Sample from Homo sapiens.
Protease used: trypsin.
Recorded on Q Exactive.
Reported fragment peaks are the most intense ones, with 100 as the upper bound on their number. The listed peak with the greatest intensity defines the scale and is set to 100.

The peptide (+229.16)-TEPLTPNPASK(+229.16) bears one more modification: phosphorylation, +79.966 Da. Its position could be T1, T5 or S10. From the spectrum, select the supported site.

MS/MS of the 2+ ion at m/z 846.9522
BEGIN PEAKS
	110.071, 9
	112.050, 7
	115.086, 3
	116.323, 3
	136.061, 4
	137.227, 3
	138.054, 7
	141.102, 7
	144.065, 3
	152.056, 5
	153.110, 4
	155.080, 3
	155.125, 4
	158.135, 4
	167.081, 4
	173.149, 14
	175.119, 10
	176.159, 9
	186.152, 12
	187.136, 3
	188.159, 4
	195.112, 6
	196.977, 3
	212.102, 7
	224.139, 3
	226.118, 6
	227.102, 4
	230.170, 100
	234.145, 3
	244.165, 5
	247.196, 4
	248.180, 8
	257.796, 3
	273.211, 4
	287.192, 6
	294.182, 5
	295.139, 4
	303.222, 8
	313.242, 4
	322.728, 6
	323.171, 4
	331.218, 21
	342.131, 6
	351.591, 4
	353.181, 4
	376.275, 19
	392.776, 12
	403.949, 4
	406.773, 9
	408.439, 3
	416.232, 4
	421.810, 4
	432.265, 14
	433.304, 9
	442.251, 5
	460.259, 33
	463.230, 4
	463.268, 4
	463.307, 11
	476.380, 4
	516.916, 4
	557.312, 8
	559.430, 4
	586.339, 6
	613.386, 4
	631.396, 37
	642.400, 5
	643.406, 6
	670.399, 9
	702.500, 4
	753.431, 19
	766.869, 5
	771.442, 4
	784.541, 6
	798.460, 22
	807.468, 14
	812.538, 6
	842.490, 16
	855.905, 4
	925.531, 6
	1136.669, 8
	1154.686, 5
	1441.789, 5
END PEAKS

Result: site T5, (+229.16)-TEPLT(+79.97)PNPASK(+229.16). When tested against b1+ at 331.218, b2+ at 460.259 and b4+ at 670.399, the placement at T5 holds and the placement at T1 does not. T5, not S10, is consistent with y2+ at 463.307, y4+ at 631.396 and y6+ at 842.490.

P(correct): 0.99
Peak assignments: y1+ (376.275), y2+ (463.307), y4+ (631.396), y6+ (842.490), b1+ (331.218), b2+ (460.259), b3+ (557.312), b4+ (670.399), y4-H2O+ (613.386), y7-H3PO4+ (925.531), y7-H3PO4++ (463.268), b2-H2O+ (442.251), b5-H3PO4+ (753.431), a1+ (303.222), a2+ (432.265), a4+ (642.400), tag ion (230.170)